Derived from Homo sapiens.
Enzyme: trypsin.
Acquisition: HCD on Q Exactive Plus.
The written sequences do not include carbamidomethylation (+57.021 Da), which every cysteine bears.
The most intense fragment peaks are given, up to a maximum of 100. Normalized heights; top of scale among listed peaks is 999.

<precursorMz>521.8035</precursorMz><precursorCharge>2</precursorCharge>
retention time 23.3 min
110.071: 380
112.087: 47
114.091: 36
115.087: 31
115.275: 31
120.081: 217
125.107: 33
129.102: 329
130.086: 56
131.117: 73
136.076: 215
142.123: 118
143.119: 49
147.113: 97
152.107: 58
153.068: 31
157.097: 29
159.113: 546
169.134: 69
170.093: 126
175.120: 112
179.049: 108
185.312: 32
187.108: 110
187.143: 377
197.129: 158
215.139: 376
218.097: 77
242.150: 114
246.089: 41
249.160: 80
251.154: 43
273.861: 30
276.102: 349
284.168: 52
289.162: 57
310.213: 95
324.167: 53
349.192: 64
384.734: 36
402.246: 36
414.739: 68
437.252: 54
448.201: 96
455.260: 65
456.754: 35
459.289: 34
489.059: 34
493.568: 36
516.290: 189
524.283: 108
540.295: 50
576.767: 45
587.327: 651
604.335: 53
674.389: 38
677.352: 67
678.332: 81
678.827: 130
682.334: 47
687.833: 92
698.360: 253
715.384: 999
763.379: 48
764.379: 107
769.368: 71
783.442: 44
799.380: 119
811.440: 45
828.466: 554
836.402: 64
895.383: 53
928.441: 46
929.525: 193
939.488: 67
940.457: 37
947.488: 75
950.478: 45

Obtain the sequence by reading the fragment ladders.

The precursor, m/z 521.8035 with charge state 2+, has neutral mass 1041.592 Da.

y series, read from the C-terminus, starting from water plus a proton (19.018):
y1 175.120: +156.102 = R
y2 289.162: +114.042 = N
y3 402.246: +113.084 = L/I
y4 516.290: +114.044 = N
y5 587.327: +71.037 = A
y6 715.384: +128.057 = Q
y7 828.466: +113.082 = L/I
y8 929.525: +101.059 = T
The gap from the last y ion to the whole peptide (MH+) is 113.07, which corresponds to L/I

The sequence assigned to this spectrum is LTIQANLNR, and its computed mass is 1041.593 Da. The steps do not tell L from I, so the letters chosen there are not shown by the ladders.

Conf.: confident
Fragment ions: immonium R-NH3 (112.087), y1 (175.120), a2 (187.143), b2-H2O (197.129), b2 (215.139), internal IQ (242.150), y2 (289.162), b3-H2O (310.213), y3 (402.246), y7++ (414.739), y8-NH3++ (456.754), y4 (516.290), y5 (587.327), y6-NH3 (698.360), y6 (715.384), y7-NH3 (811.440), y7 (828.466), y8 (929.525)